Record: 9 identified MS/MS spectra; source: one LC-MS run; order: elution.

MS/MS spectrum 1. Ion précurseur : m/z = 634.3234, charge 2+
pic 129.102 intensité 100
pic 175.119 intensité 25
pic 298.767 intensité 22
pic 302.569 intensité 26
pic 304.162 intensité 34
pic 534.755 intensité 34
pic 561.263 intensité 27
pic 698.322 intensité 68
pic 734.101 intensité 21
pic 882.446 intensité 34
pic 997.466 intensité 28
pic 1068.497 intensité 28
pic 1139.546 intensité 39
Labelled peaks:
698.322,y5
1139.546,y10
304.162,y2
882.446,y7
534.755,y9^2
997.466,y8
561.263,y4
175.119,y1
Best hit: KAADALHQEER (secure)
PTMs: none
Molecular formula: C52H86N18O19
Calculated monoisotopic mass: 1266.6317 Da
Explained intensity: 59%
Order not fixed by the main ion series: A5-L6, Q8-E9

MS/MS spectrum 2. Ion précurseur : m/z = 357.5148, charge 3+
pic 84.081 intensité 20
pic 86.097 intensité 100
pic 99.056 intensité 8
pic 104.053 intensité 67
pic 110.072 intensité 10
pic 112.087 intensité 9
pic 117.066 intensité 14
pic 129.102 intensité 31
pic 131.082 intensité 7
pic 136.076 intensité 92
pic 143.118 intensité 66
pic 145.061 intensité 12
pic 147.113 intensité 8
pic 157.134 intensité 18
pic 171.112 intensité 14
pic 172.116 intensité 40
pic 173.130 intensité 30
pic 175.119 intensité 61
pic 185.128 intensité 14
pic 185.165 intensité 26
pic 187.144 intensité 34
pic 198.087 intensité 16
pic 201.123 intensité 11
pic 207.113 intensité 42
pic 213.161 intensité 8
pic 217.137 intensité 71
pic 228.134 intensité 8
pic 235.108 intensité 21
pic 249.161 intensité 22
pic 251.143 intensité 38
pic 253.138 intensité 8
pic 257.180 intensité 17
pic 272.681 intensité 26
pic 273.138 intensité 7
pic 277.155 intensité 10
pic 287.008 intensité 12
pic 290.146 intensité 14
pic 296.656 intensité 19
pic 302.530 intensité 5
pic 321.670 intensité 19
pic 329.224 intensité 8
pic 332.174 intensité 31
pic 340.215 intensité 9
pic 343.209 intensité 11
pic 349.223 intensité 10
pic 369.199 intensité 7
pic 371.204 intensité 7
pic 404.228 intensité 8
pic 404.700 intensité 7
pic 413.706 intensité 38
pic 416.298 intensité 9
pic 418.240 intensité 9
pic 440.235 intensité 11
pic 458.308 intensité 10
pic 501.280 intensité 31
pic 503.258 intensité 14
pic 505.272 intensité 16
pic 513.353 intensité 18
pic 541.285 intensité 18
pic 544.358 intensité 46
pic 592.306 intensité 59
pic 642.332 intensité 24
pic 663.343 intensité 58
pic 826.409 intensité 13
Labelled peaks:
86.097,L/I immonium
136.076,Y immonium
217.137,a2
104.053,M immonium
175.119,y1
592.306,y5
663.343,y6
207.113,int(YA-CO)
413.706,y7^2
332.174,y6^2
249.161,int(IY-CO)
235.108,int(YA)
84.081,K-NH3 immonium
296.656,y5^2
505.272,y4
290.146,y2
826.409,y7
277.155,int(IY)
418.240,y3
112.087,R-NH3 immonium
253.138,y4^2
404.700,y7-H2O^2
Best hit: MIYASSKDR (probable); else MLYASSKDR (outside chance)
The I/L forms fit the peaks equally well.
PTMs: none
Molecular formula: C45H75N13O15S
Calculated monoisotopic mass: 1069.5226 Da
Explained intensity: 52%
Order not fixed by the main ion series: M1-I2

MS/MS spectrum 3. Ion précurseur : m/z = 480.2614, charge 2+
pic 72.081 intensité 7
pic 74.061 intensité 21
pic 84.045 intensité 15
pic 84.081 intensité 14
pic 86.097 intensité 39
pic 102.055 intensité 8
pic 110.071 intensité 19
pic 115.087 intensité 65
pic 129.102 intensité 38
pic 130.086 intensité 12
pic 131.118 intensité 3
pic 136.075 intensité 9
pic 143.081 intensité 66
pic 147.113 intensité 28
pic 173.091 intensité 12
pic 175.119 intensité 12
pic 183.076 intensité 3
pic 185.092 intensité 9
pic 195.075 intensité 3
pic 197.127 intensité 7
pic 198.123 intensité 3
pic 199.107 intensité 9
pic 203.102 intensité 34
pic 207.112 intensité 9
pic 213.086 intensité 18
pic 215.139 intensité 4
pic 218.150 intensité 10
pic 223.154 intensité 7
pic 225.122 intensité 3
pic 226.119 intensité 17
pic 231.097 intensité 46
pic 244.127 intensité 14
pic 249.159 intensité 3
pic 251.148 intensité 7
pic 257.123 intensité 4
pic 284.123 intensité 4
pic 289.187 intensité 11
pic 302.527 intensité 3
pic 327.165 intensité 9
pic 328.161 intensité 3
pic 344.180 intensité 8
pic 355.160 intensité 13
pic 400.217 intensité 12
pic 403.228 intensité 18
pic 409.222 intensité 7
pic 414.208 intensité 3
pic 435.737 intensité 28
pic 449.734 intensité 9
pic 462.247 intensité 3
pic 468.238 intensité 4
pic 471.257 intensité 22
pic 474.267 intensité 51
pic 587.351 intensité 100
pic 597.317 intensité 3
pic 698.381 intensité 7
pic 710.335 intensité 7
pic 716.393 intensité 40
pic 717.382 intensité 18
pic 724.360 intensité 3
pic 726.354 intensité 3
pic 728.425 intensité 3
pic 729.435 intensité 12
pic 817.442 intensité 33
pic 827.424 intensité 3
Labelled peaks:
587.351,y6
143.081,b2
115.087,a2
474.267,y5
231.097,int(TE)
716.393,y7
86.097,L/I immonium
129.102,y1-H2O
203.102,int(TE-CO)
817.442,y8
147.113,y1
435.737,y9-H2O^2
471.257,parent-H2O^2
74.061,T immonium
403.228,y4
213.086,int(TE-H2O)
226.119,b3-H2O
84.045,E-H2O immonium
244.127,b3
84.081,K-NH3 immonium
355.160,b4-H2O
130.086,y1-NH3
400.217,y8-H2O^2
173.091,int(AT)
289.187,y3
218.150,y2
344.180,int(TEL)
102.055,E immonium
409.222,y8^2
698.381,y7-H2O
257.123,int(ANA)
328.161,int(ANAA)
724.360,b8-H2O
Best hit: AATELANAAK (secure)
PTMs: none
Molecular formula: C40H70N12O15
Calculated monoisotopic mass: 958.5084 Da
Explained intensity: 80%
Order not fixed by the main ion series: none

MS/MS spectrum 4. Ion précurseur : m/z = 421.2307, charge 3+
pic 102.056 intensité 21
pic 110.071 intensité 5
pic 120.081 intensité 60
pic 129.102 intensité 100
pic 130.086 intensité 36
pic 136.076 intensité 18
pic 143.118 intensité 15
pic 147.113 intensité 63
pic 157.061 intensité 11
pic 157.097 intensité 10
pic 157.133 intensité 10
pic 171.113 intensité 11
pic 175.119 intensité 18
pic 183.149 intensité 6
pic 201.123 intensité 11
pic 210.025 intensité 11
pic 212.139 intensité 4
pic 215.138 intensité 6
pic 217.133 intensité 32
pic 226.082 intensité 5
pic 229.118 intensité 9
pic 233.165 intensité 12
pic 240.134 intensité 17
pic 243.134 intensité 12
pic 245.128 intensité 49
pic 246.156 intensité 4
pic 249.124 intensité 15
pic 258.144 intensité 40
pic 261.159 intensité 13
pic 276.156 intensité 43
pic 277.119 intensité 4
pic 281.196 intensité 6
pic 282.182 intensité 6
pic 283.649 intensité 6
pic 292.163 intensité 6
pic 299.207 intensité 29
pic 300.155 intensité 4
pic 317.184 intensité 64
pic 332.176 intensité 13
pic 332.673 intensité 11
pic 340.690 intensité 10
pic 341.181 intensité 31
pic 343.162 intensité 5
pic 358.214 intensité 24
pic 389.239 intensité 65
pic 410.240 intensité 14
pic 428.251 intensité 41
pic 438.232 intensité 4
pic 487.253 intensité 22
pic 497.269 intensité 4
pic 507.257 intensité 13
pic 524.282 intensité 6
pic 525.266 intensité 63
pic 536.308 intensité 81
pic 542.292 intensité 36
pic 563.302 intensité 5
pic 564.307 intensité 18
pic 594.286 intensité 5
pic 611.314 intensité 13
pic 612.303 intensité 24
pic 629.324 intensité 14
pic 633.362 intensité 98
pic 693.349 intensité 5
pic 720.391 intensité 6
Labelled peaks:
129.102,y1-H2O
633.362,y5
536.308,y4
389.239,y3
317.184,y5^2
147.113,y1
525.266,b5-NH3
120.081,F immonium
245.128,int(PF)
276.156,y2
428.251,b4
258.144,y2-H2O
130.086,y1-NH3
542.292,b5
217.133,int(PF-CO)
299.207,b3
612.303,b6-NH3
358.214,int(PFL)
487.253,int(PFLE)
102.056,E immonium
143.118,int(AV-CO)
410.240,b4-H2O
629.324,b6
261.159,int(FL)
611.314,b6-H2O
243.134,int(LE)
233.165,int(FL-CO)
171.113,int(AV)
201.123,int(VE-CO)
229.118,int(VE)
282.182,b3-NH3
281.196,b3-H2O
720.391,y6
215.138,int(LE-CO)
524.282,b5-H2O
343.162,int(VEN)
300.155,int(AVE)
Best hit: KAVENSPFLEK (secure)
PTMs: none
Molecular formula: C57H92N14O18
Calculated monoisotopic mass: 1260.6714 Da
Explained intensity: 81%
Order not fixed by the main ion series: K1-V3

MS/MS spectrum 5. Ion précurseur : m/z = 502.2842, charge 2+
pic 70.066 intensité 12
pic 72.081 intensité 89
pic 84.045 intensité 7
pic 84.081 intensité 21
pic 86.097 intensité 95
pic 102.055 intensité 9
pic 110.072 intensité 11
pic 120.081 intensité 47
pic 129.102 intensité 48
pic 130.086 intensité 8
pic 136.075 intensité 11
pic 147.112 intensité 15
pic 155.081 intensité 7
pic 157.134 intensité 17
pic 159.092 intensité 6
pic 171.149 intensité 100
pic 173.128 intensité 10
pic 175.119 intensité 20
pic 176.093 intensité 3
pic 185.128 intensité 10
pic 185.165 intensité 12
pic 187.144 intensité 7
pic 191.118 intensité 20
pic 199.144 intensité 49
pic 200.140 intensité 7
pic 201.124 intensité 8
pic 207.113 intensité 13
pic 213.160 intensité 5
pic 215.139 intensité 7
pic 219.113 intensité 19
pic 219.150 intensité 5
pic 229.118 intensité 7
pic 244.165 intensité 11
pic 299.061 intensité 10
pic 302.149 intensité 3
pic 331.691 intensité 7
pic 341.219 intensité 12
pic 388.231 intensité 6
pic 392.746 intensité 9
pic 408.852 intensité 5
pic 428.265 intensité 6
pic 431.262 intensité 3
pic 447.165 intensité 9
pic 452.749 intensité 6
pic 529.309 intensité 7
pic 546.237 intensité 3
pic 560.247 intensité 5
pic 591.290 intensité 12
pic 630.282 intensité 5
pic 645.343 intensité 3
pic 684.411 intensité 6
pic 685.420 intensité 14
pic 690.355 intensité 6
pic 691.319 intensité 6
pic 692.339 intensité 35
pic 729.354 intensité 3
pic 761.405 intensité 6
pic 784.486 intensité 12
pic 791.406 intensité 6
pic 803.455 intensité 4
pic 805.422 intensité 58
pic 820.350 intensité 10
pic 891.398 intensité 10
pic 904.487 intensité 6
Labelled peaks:
171.149,a2
86.097,L/I immonium
72.081,V immonium
805.422,y7
199.144,b2
129.102,y1-H2O
692.339,y6
84.081,K-NH3 immonium
147.112,y1
591.290,y5
185.165,int(VI-CO)
447.165,int(TC[Carbamidomethyl]NA)
130.086,y1-NH3
187.144,int(IT-CO)
215.139,int(IT)
904.487,y8
452.749,y8^2
213.160,int(VI)
431.262,y4
Best hit: VVITC[Carbamidomethyl]NAVK (secure)
PTMs: carbamidomethylation on C5
Molecular formula: C43H78N12O13S
Calculated monoisotopic mass: 1002.5532 Da
Explained intensity: 58%
Order not fixed by the main ion series: N6-V8

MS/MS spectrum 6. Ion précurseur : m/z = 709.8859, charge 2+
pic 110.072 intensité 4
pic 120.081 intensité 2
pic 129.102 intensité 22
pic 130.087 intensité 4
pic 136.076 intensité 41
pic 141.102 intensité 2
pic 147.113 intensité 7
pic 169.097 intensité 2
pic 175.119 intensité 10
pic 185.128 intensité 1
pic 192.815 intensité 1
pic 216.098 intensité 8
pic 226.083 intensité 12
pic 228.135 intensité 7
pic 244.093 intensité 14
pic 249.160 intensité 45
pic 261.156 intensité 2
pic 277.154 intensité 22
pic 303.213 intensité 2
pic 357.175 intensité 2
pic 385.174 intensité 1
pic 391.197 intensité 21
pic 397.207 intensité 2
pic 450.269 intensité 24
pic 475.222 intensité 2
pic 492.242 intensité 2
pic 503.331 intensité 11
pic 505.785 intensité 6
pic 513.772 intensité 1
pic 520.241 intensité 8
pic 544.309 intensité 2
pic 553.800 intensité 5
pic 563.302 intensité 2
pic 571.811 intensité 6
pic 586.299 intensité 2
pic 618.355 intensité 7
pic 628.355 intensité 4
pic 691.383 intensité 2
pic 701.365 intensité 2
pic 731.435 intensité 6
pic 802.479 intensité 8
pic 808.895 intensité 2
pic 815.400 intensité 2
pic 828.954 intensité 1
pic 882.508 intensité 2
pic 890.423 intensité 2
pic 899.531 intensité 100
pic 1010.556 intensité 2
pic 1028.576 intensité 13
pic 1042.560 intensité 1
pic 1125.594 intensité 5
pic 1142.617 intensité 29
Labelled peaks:
899.531,y8
249.160,a2
136.076,Y immonium
1142.617,y10
450.269,y8^2
277.154,b2
391.197,b3
244.093,int(NE)
1028.576,y9
226.083,int(NE-H2O)
503.331,y4
175.119,y1
520.241,b4
216.098,int(NE-CO)
802.479,y7
228.135,int(LN)
618.355,y5
731.435,y6
571.811,y10^2
505.785,y9-H2O^2
1125.594,y10-NH3
628.355,y11^2
492.242,a4
701.365,parent-NH3^2
357.175,int(LNE)
169.097,int(PA)
397.207,int(PAID)
1010.556,y9-H2O
882.508,y8-NH3
303.213,y2
141.102,int(PA-CO)
563.302,y10-NH3^2
185.128,int(AI)
Best hit: YLNEPAIDTVKR (secure)
PTMs: none
Molecular formula: C63H103N17O20
Calculated monoisotopic mass: 1417.7565 Da
Explained intensity: 87%
Order not fixed by the main ion series: T9-V10

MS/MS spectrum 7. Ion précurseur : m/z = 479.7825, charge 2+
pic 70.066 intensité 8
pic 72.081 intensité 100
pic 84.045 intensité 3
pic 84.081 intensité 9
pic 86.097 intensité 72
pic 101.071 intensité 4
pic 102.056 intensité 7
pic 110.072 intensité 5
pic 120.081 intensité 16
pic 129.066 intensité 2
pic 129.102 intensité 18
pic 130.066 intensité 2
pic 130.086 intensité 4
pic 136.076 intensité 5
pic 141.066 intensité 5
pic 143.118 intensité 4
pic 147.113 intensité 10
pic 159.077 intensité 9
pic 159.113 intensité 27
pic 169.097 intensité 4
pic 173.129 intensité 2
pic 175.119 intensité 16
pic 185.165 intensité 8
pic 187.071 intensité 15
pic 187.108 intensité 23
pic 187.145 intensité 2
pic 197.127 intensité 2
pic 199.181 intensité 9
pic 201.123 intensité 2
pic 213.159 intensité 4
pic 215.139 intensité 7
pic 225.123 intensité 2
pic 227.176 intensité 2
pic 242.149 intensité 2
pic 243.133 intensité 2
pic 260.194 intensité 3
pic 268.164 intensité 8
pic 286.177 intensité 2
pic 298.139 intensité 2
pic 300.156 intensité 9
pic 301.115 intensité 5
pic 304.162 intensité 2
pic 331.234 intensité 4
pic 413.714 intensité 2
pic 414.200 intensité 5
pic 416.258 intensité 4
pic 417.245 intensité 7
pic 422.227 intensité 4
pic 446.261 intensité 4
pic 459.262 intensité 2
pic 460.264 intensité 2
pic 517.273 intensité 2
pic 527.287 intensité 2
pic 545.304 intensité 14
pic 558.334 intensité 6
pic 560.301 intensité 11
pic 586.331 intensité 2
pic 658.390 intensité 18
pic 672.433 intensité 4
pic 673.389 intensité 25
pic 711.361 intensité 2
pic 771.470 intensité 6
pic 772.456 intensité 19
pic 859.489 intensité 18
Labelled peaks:
72.081,V immonium
86.097,L/I immonium
159.113,a2
673.389,y6
187.108,b2
772.456,y7
859.489,y8
129.102,y1-H2O
187.071,int(DA)
560.301,y5
147.113,y1
300.156,int(DAL)
159.077,int(DA-CO)
84.081,K-NH3 immonium
185.165,int(VL-CO)
268.164,b3-H2O
414.200,int(LNDA)
301.115,int(NDA)
446.261,y4
331.234,y3
130.086,y1-NH3
169.097,b2-H2O
213.159,int(VL)
260.194,y2
286.177,b3
Best hit: VSVLNDALK (secure)
PTMs: none
Molecular formula: C42H75N11O14
Calculated monoisotopic mass: 957.5495 Da
Explained intensity: 69%
Order not fixed by the main ion series: none

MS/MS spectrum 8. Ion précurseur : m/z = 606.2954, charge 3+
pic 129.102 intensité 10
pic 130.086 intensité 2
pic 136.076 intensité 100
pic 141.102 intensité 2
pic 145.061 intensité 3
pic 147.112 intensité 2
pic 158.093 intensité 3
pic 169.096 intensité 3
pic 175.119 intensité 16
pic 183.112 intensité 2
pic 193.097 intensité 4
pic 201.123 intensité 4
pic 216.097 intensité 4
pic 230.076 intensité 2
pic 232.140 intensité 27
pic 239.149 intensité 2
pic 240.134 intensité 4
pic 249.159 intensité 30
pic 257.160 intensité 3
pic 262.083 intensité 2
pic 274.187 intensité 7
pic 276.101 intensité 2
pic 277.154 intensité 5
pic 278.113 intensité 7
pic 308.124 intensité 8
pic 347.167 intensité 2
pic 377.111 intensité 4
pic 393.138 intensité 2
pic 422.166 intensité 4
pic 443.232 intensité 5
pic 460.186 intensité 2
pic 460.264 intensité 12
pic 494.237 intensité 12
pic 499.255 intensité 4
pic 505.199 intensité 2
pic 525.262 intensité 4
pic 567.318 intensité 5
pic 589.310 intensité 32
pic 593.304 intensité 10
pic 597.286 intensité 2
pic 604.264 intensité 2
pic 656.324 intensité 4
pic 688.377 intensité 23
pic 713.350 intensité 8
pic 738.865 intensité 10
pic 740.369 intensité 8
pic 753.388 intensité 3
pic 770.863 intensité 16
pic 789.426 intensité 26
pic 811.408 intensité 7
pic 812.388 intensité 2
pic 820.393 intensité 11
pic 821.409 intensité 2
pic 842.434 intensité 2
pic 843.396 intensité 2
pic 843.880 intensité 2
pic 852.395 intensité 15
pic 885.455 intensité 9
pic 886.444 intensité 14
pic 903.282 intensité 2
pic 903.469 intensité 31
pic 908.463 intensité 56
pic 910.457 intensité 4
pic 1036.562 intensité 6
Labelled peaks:
136.076,Y immonium
908.463,y8
249.159,a2
232.140,y2
770.863,y13^2
175.119,y1
852.395,y14^2
494.237,y4
820.393,y14-CH4SO^2
738.865,y13-CH4SO^2
593.304,y5
713.350,y12^2
740.369,y6
811.408,y7
1036.562,y9
277.154,b2
377.111,int(DNM[Oxidation])
656.324,y11^2
158.093,y1-NH3
257.160,int(QK)
169.096,int(PA)
230.076,int(DN)
276.101,int(M[Oxidation]Q)
393.138,int(YDN)
843.880,y14-NH3^2
347.167,y3
843.396,y14-H2O^2
262.083,int(NM[Oxidation])
141.102,int(PA-CO)
Best hit: IYDNM[Oxidation]QKPAFVFDGR (secure)
PTMs: oxidation on M5
Molecular formula: C82H121N21O24S
Calculated monoisotopic mass: 1815.8614 Da
Explained intensity: 60%
Order not fixed by the main ion series: M5-Q6

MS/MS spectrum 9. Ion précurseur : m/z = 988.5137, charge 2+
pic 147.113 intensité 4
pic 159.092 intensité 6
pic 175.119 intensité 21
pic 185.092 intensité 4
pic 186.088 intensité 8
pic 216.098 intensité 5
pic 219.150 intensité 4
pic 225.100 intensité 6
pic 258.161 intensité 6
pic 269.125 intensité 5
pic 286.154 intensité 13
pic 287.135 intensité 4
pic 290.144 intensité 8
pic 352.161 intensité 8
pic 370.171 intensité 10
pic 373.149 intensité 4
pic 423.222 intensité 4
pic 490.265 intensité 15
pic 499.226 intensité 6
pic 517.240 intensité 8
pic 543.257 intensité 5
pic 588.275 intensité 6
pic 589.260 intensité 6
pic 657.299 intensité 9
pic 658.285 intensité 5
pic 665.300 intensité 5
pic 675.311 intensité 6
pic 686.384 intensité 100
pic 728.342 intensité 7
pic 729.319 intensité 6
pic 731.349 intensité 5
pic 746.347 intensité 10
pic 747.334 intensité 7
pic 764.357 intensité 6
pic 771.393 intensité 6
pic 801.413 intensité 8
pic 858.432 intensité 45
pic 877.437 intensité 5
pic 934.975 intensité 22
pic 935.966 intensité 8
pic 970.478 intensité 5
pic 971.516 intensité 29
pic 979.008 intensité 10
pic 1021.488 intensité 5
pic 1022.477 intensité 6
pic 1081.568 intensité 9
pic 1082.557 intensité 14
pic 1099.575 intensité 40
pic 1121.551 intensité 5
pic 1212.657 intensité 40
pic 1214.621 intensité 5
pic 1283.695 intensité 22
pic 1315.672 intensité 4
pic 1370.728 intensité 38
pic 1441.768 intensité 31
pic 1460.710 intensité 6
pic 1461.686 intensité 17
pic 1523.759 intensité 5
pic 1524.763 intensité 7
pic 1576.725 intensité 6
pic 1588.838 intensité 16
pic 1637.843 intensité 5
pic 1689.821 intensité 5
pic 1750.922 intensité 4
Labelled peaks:
686.384,y6
858.432,y8
1212.657,y11
1099.575,y10
1370.728,y13
1441.768,y14
971.516,y9
1283.695,y12
175.119,y1
1588.838,y15
490.265,y4
1082.557,y10-NH3
746.347,b8-H2O
370.171,b4-H2O
1081.568,y10-H2O
290.144,y2
801.413,y7
517.240,b5-H2O
186.088,b2
747.334,b8-NH3
675.311,b7-H2O
764.357,b8
589.260,b6-NH3
588.275,b6-H2O
216.098,int(NT)
269.125,b3-H2O
877.437,b9
287.135,b3
Best hit: ANTTFASAIQIGDPVSIDR (probable)
PTMs: none
Molecular formula: C85H138N24O30
Calculated monoisotopic mass: 1975.0011 Da
Explained intensity: 68%
Order not fixed by the main ion series: A1-N2, P14-V15, S16-I17

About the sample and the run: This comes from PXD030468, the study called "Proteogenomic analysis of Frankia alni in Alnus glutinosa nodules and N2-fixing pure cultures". Conditions of this sample: organism: Frankia alni; strain: ACN14a. Proteins were digested with trypsin. Instrument for these spectra: Q Exactive HF.